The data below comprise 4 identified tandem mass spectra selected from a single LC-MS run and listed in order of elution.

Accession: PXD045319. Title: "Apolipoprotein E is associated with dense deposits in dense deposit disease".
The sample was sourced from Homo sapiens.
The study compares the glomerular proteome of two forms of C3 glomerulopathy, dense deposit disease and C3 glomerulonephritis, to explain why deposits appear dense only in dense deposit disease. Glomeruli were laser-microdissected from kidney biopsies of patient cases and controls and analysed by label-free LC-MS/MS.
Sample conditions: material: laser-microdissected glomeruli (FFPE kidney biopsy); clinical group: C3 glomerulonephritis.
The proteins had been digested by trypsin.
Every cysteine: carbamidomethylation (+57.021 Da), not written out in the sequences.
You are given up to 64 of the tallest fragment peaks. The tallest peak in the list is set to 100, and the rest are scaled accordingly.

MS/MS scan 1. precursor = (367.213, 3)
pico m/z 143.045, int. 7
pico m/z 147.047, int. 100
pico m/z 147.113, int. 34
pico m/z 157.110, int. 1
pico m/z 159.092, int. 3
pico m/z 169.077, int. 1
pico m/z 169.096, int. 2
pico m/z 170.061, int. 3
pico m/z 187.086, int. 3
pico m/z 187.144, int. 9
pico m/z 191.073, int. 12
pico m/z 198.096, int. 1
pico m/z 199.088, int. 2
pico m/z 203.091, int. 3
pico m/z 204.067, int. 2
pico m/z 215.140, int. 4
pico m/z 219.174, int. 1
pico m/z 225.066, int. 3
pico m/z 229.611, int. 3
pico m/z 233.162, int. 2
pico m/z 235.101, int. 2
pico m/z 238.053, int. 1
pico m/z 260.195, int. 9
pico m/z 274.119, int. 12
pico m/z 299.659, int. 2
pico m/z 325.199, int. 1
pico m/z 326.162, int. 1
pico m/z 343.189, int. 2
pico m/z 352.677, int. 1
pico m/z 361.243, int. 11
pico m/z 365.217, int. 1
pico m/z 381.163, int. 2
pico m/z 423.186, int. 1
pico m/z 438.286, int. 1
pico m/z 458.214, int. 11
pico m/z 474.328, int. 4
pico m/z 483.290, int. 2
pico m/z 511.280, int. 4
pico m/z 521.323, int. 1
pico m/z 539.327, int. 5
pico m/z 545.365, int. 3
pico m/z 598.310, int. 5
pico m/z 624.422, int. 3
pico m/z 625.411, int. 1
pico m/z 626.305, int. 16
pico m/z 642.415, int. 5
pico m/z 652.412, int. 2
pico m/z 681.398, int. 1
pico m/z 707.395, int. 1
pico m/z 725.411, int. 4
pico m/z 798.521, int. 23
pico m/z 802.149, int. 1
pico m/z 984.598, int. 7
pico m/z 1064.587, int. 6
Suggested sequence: DWRPAITIK (confidence 99%)
Fragment annotation:
pico m/z 143.045, int. 7 (unknown)
pico m/z 147.047, int. 100 (unknown)
pico m/z 147.113, int. 34 (y1)
pico m/z 157.110, int. 1 (unknown)
pico m/z 159.092, int. 3 (immonium W)
pico m/z 169.077, int. 1 (unknown)
pico m/z 169.096, int. 2 (internal PA)
pico m/z 170.061, int. 3 (unknown)
pico m/z 187.086, int. 3 (unknown)
pico m/z 187.144, int. 9 (internal IT-CO)
pico m/z 191.073, int. 12 (unknown)
pico m/z 198.096, int. 1 (unknown)
pico m/z 199.088, int. 2 (unknown)
pico m/z 203.091, int. 3 (unknown)
pico m/z 204.067, int. 2 (unknown)
pico m/z 215.140, int. 4 (internal IT)
pico m/z 219.174, int. 1 (unknown)
pico m/z 225.066, int. 3 (unknown)
pico m/z 229.611, int. 3 (b3 2+)
pico m/z 233.162, int. 2 (unknown)
pico m/z 235.101, int. 2 (unknown)
pico m/z 238.053, int. 1 (unknown)
pico m/z 260.195, int. 9 (y2)
pico m/z 274.119, int. 12 (a2)
pico m/z 299.659, int. 2 (unknown)
pico m/z 325.199, int. 1 (internal RPA)
pico m/z 326.162, int. 1 (unknown)
pico m/z 343.189, int. 2 (internal WR)
pico m/z 352.677, int. 1 (unknown)
pico m/z 361.243, int. 11 (y3)
pico m/z 365.217, int. 1 (unknown)
pico m/z 381.163, int. 2 (unknown)
pico m/z 423.186, int. 1 (unknown)
pico m/z 438.286, int. 1 (unknown)
pico m/z 458.214, int. 11 (b3)
pico m/z 474.328, int. 4 (y4)
pico m/z 483.290, int. 2 (unknown)
pico m/z 511.280, int. 4 (internal WRPA)
pico m/z 521.323, int. 1 (unknown)
pico m/z 539.327, int. 5 (unknown)
pico m/z 545.365, int. 3 (y5)
pico m/z 598.310, int. 5 (a5)
pico m/z 624.422, int. 3 (unknown)
pico m/z 625.411, int. 1 (unknown)
pico m/z 626.305, int. 16 (b5)
pico m/z 642.415, int. 5 (y6)
pico m/z 652.412, int. 2 (unknown)
pico m/z 681.398, int. 1 (unknown)
pico m/z 707.395, int. 1 (unknown)
pico m/z 725.411, int. 4 (unknown)
pico m/z 798.521, int. 23 (y7)
pico m/z 802.149, int. 1 (unknown)
pico m/z 984.598, int. 7 (y8)
pico m/z 1064.587, int. 6 (unknown)

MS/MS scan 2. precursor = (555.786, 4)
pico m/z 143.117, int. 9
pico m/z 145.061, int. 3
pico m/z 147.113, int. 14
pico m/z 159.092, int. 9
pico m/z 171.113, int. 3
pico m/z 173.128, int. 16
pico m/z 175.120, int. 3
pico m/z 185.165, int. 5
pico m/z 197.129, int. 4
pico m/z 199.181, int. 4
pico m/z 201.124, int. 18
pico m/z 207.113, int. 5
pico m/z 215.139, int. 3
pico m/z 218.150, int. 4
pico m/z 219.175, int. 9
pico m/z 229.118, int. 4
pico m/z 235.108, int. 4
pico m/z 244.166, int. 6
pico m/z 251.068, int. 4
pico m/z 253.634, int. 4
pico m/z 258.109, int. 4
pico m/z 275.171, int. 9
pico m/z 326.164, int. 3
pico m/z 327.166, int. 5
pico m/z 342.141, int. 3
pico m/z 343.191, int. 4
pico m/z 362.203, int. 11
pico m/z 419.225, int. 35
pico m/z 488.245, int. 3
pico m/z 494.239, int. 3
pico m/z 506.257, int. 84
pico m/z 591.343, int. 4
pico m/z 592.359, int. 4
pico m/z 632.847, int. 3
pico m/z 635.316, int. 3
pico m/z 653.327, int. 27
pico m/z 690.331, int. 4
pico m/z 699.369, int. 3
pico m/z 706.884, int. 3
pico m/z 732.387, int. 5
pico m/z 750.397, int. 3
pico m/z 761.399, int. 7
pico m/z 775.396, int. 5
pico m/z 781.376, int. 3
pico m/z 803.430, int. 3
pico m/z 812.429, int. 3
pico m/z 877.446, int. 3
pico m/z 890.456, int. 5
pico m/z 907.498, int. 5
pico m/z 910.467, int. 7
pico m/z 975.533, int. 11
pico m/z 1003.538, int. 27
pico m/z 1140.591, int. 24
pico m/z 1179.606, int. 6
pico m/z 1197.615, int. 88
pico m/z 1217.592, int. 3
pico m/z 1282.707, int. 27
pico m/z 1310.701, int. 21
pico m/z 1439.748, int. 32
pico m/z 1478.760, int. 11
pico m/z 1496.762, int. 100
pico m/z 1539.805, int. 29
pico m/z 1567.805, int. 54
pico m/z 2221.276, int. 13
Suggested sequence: WRYPSLSLHGIEGAFSGSGAK (confidence 99%)
Fragment annotation:
pico m/z 143.117, int. 9 (internal GI-CO)
pico m/z 145.061, int. 3 (internal SG)
pico m/z 147.113, int. 14 (y1)
pico m/z 159.092, int. 9 (immonium W)
pico m/z 171.113, int. 3 (internal GI)
pico m/z 173.128, int. 16 (unknown)
pico m/z 175.120, int. 3 (unknown)
pico m/z 185.165, int. 5 (unknown)
pico m/z 197.129, int. 4 (unknown)
pico m/z 199.181, int. 4 (unknown)
pico m/z 201.124, int. 18 (y2-NH3)
pico m/z 207.113, int. 5 (internal FS-CO)
pico m/z 215.139, int. 3 (unknown)
pico m/z 218.150, int. 4 (y2)
pico m/z 219.175, int. 9 (unknown)
pico m/z 229.118, int. 4 (unknown)
pico m/z 235.108, int. 4 (internal FS)
pico m/z 244.166, int. 6 (unknown)
pico m/z 251.068, int. 4 (unknown)
pico m/z 253.634, int. 4 (unknown)
pico m/z 258.109, int. 4 (internal EGA)
pico m/z 275.171, int. 9 (y3)
pico m/z 326.164, int. 3 (b2-NH3)
pico m/z 327.166, int. 5 (y7 2+)
pico m/z 342.141, int. 3 (unknown)
pico m/z 343.191, int. 4 (b2)
pico m/z 362.203, int. 11 (y4)
pico m/z 419.225, int. 35 (y5)
pico m/z 488.245, int. 3 (b3-H2O)
pico m/z 494.239, int. 3 (unknown)
pico m/z 506.257, int. 84 (b3)
pico m/z 591.343, int. 4 (unknown)
pico m/z 592.359, int. 4 (unknown)
pico m/z 632.847, int. 3 (unknown)
pico m/z 635.316, int. 3 (y7-H2O)
pico m/z 653.327, int. 27 (y7)
pico m/z 690.331, int. 4 (b5)
pico m/z 699.369, int. 3 (unknown)
pico m/z 706.884, int. 3 (unknown)
pico m/z 732.387, int. 5 (unknown)
pico m/z 750.397, int. 3 (unknown)
pico m/z 761.399, int. 7 (unknown)
pico m/z 775.396, int. 5 (b14-H2O 2+)
pico m/z 781.376, int. 3 (y9)
pico m/z 803.430, int. 3 (b6)
pico m/z 812.429, int. 3 (unknown)
pico m/z 877.446, int. 3 (unknown)
pico m/z 890.456, int. 5 (b7)
pico m/z 907.498, int. 5 (unknown)
pico m/z 910.467, int. 7 (unknown)
pico m/z 975.533, int. 11 (unknown)
pico m/z 1003.538, int. 27 (b8)
pico m/z 1140.591, int. 24 (b9)
pico m/z 1179.606, int. 6 (b10-H2O)
pico m/z 1197.615, int. 88 (b10)
pico m/z 1217.592, int. 3 (y13)
pico m/z 1282.707, int. 27 (a11)
pico m/z 1310.701, int. 21 (b11)
pico m/z 1439.748, int. 32 (b12)
pico m/z 1478.760, int. 11 (b13-H2O)
pico m/z 1496.762, int. 100 (b13)
pico m/z 1539.805, int. 29 (a14)
pico m/z 1567.805, int. 54 (b14)
pico m/z 2221.276, int. 13 (unknown)

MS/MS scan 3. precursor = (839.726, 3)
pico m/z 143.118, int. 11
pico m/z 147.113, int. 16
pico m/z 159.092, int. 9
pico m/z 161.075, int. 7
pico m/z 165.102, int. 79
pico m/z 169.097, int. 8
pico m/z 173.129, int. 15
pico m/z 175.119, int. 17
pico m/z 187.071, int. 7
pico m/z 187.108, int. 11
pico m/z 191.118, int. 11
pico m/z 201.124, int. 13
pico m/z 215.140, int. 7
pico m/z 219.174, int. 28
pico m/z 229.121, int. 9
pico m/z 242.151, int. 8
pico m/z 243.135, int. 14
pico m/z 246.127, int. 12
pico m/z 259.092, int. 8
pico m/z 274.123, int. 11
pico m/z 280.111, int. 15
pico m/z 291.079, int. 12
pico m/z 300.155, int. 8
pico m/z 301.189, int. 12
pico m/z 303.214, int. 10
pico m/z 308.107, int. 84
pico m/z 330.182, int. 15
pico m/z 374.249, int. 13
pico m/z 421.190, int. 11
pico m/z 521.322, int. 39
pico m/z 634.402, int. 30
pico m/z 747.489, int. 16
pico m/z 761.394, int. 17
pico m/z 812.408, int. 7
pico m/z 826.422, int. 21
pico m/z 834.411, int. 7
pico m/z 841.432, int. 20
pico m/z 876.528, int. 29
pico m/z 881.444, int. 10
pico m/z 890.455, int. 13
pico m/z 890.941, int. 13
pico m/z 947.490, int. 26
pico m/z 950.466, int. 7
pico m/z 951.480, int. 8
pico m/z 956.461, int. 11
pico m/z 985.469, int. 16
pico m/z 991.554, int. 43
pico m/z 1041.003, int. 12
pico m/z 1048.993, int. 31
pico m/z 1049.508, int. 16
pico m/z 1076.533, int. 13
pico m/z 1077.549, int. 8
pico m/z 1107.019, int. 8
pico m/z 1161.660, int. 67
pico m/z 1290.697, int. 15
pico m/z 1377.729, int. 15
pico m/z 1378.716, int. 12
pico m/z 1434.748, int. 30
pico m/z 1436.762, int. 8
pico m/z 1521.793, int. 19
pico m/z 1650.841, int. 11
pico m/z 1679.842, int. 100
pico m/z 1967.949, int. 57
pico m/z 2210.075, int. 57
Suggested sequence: FCLEGMEESGSEGLDELIFARK (confidence 99%)
Fragment annotation:
pico m/z 143.118, int. 11 (unknown)
pico m/z 147.113, int. 16 (y1)
pico m/z 159.092, int. 9 (unknown)
pico m/z 161.075, int. 7 (unknown)
pico m/z 165.102, int. 79 (unknown)
pico m/z 169.097, int. 8 (unknown)
pico m/z 173.129, int. 15 (unknown)
pico m/z 175.119, int. 17 (unknown)
pico m/z 187.071, int. 7 (internal EG)
pico m/z 187.108, int. 11 (unknown)
pico m/z 191.118, int. 11 (unknown)
pico m/z 201.124, int. 13 (unknown)
pico m/z 215.140, int. 7 (internal LE-CO)
pico m/z 219.174, int. 28 (unknown)
pico m/z 229.121, int. 9 (unknown)
pico m/z 242.151, int. 8 (unknown)
pico m/z 243.135, int. 14 (internal LE)
pico m/z 246.127, int. 12 (internal CL-CO)
pico m/z 259.092, int. 8 (internal EE)
pico m/z 274.123, int. 11 (internal CL)
pico m/z 280.111, int. 15 (a2)
pico m/z 291.079, int. 12 (unknown)
pico m/z 300.155, int. 8 (internal LEG)
pico m/z 301.189, int. 12 (unknown)
pico m/z 303.214, int. 10 (y2)
pico m/z 308.107, int. 84 (b2)
pico m/z 330.182, int. 15 (unknown)
pico m/z 374.249, int. 13 (y3)
pico m/z 421.190, int. 11 (b3)
pico m/z 521.322, int. 39 (y4)
pico m/z 634.402, int. 30 (y5)
pico m/z 747.489, int. 16 (y6)
pico m/z 761.394, int. 17 (y14 2+)
pico m/z 812.408, int. 7 (unknown)
pico m/z 826.422, int. 21 (unknown)
pico m/z 834.411, int. 7 (unknown)
pico m/z 841.432, int. 20 (unknown)
pico m/z 876.528, int. 29 (y7)
pico m/z 881.444, int. 10 (y16-H2O 2+)
pico m/z 890.455, int. 13 (y16 2+)
pico m/z 890.941, int. 13 (unknown)
pico m/z 947.490, int. 26 (unknown)
pico m/z 950.466, int. 7 (unknown)
pico m/z 951.480, int. 8 (unknown)
pico m/z 956.461, int. 11 (unknown)
pico m/z 985.469, int. 16 (unknown)
pico m/z 991.554, int. 43 (y8)
pico m/z 1041.003, int. 12 (unknown)
pico m/z 1048.993, int. 31 (y19 2+)
pico m/z 1049.508, int. 16 (unknown)
pico m/z 1076.533, int. 13 (unknown)
pico m/z 1077.549, int. 8 (unknown)
pico m/z 1107.019, int. 8 (unknown)
pico m/z 1161.660, int. 67 (y10)
pico m/z 1290.697, int. 15 (y11)
pico m/z 1377.729, int. 15 (y12)
pico m/z 1378.716, int. 12 (unknown)
pico m/z 1434.748, int. 30 (y13)
pico m/z 1436.762, int. 8 (unknown)
pico m/z 1521.793, int. 19 (y14)
pico m/z 1650.841, int. 11 (y15)
pico m/z 1679.842, int. 100 (unknown)
pico m/z 1967.949, int. 57 (y18)
pico m/z 2210.075, int. 57 (y20)

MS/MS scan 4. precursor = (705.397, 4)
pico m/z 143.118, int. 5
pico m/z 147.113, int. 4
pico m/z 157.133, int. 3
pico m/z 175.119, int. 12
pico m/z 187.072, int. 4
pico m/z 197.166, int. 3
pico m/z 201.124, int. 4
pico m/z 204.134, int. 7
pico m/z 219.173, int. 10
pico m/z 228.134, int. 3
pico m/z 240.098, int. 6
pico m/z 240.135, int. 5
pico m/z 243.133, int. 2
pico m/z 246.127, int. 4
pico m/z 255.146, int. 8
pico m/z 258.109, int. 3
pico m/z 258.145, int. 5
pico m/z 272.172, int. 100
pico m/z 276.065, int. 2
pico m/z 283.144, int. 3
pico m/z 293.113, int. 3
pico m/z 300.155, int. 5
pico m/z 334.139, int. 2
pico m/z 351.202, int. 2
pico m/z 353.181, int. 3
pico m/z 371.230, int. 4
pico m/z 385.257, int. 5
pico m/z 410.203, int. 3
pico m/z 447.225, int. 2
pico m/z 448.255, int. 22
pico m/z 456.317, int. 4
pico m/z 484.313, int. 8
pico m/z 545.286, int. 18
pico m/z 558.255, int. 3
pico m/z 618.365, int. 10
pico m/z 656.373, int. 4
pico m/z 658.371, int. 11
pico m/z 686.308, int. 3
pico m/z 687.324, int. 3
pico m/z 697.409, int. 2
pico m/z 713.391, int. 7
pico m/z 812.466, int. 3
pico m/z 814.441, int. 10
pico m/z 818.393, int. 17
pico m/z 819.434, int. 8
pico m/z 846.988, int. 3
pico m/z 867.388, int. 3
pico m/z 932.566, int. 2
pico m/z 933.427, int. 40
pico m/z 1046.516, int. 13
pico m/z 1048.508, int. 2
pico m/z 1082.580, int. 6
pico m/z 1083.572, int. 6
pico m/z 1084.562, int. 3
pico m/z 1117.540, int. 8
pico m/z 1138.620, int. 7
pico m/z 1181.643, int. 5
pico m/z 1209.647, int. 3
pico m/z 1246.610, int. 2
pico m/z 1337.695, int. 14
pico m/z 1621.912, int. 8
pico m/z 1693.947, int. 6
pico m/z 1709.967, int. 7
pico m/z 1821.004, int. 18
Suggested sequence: KELIPTEEALRLLDAQLATGGIVDPR (confidence 90%)
Fragment annotation:
pico m/z 143.118, int. 5 (unknown)
pico m/z 147.113, int. 4 (unknown)
pico m/z 157.133, int. 3 (unknown)
pico m/z 175.119, int. 12 (y1)
pico m/z 187.072, int. 4 (unknown)
pico m/z 197.166, int. 3 (unknown)
pico m/z 201.124, int. 4 (unknown)
pico m/z 204.134, int. 7 (unknown)
pico m/z 219.173, int. 10 (unknown)
pico m/z 228.134, int. 3 (internal GGI)
pico m/z 240.098, int. 6 (unknown)
pico m/z 240.135, int. 5 (b2-H2O)
pico m/z 243.133, int. 2 (unknown)
pico m/z 246.127, int. 4 (unknown)
pico m/z 255.146, int. 8 (y2-NH3)
pico m/z 258.109, int. 3 (unknown)
pico m/z 258.145, int. 5 (b2)
pico m/z 272.172, int. 100 (y2)
pico m/z 276.065, int. 2 (unknown)
pico m/z 283.144, int. 3 (unknown)
pico m/z 293.113, int. 3 (unknown)
pico m/z 300.155, int. 5 (internal LDA)
pico m/z 334.139, int. 2 (unknown)
pico m/z 351.202, int. 2 (unknown)
pico m/z 353.181, int. 3 (unknown)
pico m/z 371.230, int. 4 (b3)
pico m/z 385.257, int. 5 (unknown)
pico m/z 410.203, int. 3 (unknown)
pico m/z 447.225, int. 2 (unknown)
pico m/z 448.255, int. 22 (unknown)
pico m/z 456.317, int. 4 (a4)
pico m/z 484.313, int. 8 (b4)
pico m/z 545.286, int. 18 (unknown)
pico m/z 558.255, int. 3 (unknown)
pico m/z 618.365, int. 10 (unknown)
pico m/z 656.373, int. 4 (y6)
pico m/z 658.371, int. 11 (unknown)
pico m/z 686.308, int. 3 (unknown)
pico m/z 687.324, int. 3 (unknown)
pico m/z 697.409, int. 2 (b12 2+)
pico m/z 713.391, int. 7 (y7)
pico m/z 812.466, int. 3 (unknown)
pico m/z 814.441, int. 10 (y8)
pico m/z 818.393, int. 17 (unknown)
pico m/z 819.434, int. 8 (unknown)
pico m/z 846.988, int. 3 (b15 2+)
pico m/z 867.388, int. 3 (unknown)
pico m/z 932.566, int. 2 (unknown)
pico m/z 933.427, int. 40 (unknown)
pico m/z 1046.516, int. 13 (unknown)
pico m/z 1048.508, int. 2 (unknown)
pico m/z 1082.580, int. 6 (unknown)
pico m/z 1083.572, int. 6 (unknown)
pico m/z 1084.562, int. 3 (unknown)
pico m/z 1117.540, int. 8 (unknown)
pico m/z 1138.620, int. 7 (unknown)
pico m/z 1181.643, int. 5 (unknown)
pico m/z 1209.647, int. 3 (unknown)
pico m/z 1246.610, int. 2 (unknown)
pico m/z 1337.695, int. 14 (unknown)
pico m/z 1621.912, int. 8 (b14)
pico m/z 1693.947, int. 6 (unknown)
pico m/z 1709.967, int. 7 (unknown)
pico m/z 1821.004, int. 18 (b16)
Likely interfering peptide: EQLGEFYEALDCLCIPR, 3+, precursor 705.00. Ions: b2 258.109, y3 385.257, y4 545.286, y5 658.371, b7 867.388, y7 933.427, y8 1046.516